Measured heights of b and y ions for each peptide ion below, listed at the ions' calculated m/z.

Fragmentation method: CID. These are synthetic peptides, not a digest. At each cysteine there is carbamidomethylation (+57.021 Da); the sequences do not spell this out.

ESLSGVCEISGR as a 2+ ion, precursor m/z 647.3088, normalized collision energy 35
217.082 1 b2
232.140 11 y2
319.172 42 y3
330.166 2 b3
361.169 1 y6++
410.703 1 y7++
417.198 4 b4
432.257 19 y4
439.213 3 y8++
474.219 3 b5
482.729 14 y9++
539.271 24 y10++
561.299 18 y5
573.288 11 b6
582.788 4 y11++
721.330 100 y6
733.319 3 b7
820.398 13 y7
862.361 3 b8
877.420 42 y8
964.452 32 y9
975.445 10 b9
1062.477 6 b10
1077.536 2 y10
1119.499 1 b11
1164.568 1 y11

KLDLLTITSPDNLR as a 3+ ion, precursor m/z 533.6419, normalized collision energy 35
175.119 1 y1
179.110 1 b3++
242.186 1 b2
259.140 1 y4++
288.203 1 y2
292.194 1 b5++
307.666 38 y5++
342.718 3 b6++
351.182 24 y6++
357.213 2 b3
399.260 4 b7++
401.706 21 y7++
402.246 21 y3
449.784 20 b8++
458.248 5 y8++
470.297 9 b4
493.300 19 b9++
508.772 6 y9++
517.273 9 y4
541.826 1 b10++
565.314 2 y10++
583.381 6 b5
599.340 5 b11++
614.326 100 y5
621.856 1 y11++
656.361 1 b12++
679.370 2 y12++
684.429 12 b6
701.358 28 y6
712.903 4 b13++
735.912 1 y13++
797.513 20 b7
802.405 18 y7
898.561 10 b8
915.489 1 y8
985.593 7 b9
1016.537 1 y9

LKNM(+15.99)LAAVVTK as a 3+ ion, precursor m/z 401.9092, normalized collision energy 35
147.113 5 y1
174.118 1 y3++
223.652 4 y4++
242.186 2 b2
248.160 6 y2
252.136 4 b4++
259.171 7 y5++
294.689 45 y6++
308.678 28 b5++
344.197 49 b6++
347.229 36 y3
351.231 3 y7++
356.229 1 b3
379.715 11 b7++
424.749 1 y8++
429.249 10 b8++
446.297 28 y4
481.771 16 y9++
503.265 11 b4
517.334 100 y5
529.307 4 b10++
545.818 90 y10++
588.372 43 y6
616.349 8 b5
687.386 7 b6
701.456 3 y7
758.423 7 b7
857.491 1 b8
962.534 1 y9

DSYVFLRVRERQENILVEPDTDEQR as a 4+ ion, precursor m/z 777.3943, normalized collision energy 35
274.127 1 y4++
303.178 17 y2
324.651 1 y5++
366.130 1 b3
382.164 1 y6++
430.691 24 y7++
432.220 23 y3
441.229 1 b7++
465.198 1 b4
474.593 1 b11+++
495.212 1 y8++
544.746 1 y9++
547.247 6 y4
560.294 13 b13+++
568.814 1 b9++
598.308 13 b14+++
601.288 1 y10++
612.266 1 b5
633.336 6 b10++
636.003 25 b15+++
648.295 46 y5
709.686 1 y17+++
714.852 2 y12++
742.708 2 y18+++
763.322 13 y6
779.373 1 y13++
782.085 6 b19+++
794.742 1 y19+++
832.437 2 y20+++
839.937 3 b13++
843.402 4 y14++
860.374 100 y7
881.452 5 b7
881.460 5 y21+++
896.958 10 b14++
914.482 3 y22+++
921.453 3 y15++
953.500 11 b15++
968.837 4 y23+++
980.520 4 b8
985.974 2 y16++
989.417 22 y8
997.848 1 y24+++
1010.042 24 b16++
1059.576 26 b17++
1088.485 18 y9
1113.559 1 y18++
1124.098 46 b18++
1136.621 1 b9
1172.624 1 b19++
1201.570 3 y10
1230.138 1 b20++
1265.664 1 b10
1280.661 1 b21++
1314.654 1 y11
1321.686 1 y21++
1338.175 1 b22++
1428.697 1 y12
1466.725 1 b24++
1557.739 1 y13

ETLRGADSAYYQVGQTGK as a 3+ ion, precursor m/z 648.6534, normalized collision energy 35
204.134 3 y2
217.124 1 y4++
295.169 1 y6++
305.182 14 y3
344.182 1 b3
372.188 1 b7++
433.241 15 y4
440.730 20 y8++
451.222 9 b9++
490.262 80 y5
500.283 2 b4
522.261 14 y9++
557.304 2 b5
557.780 2 y10++
589.330 47 y6
601.296 3 y11++
614.286 35 b11++
628.341 8 b6
678.315 52 b12++
694.328 1 y13++
717.389 30 y7
727.849 100 b13++
743.368 3 b7
756.360 20 b14++
800.889 1 y15++
830.400 2 b8
857.431 2 y16++
880.452 25 y8
901.437 22 b9
907.955 1 y17++
1043.516 8 y9
1064.501 21 b10
1114.553 1 y10
1201.585 1 y11
1227.564 5 b11
1355.623 1 b12